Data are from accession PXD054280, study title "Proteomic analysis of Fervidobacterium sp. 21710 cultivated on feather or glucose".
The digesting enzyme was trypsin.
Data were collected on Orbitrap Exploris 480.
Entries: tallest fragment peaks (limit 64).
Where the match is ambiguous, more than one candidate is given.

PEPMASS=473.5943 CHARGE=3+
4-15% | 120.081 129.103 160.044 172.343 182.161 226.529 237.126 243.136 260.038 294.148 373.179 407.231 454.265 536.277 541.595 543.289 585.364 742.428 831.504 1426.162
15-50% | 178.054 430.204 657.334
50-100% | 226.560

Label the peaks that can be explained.
y1-H2O (129.103) | y2 (294.148) | b3 (373.179) | y3 (407.231) | b4 (430.204) | y4 (536.277) | b5 (543.289) | y5-CH4SO (585.364) | b6 (657.334)

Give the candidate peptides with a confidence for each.
RTDGLNLIELM[+15.9949]K
Confidence: 99%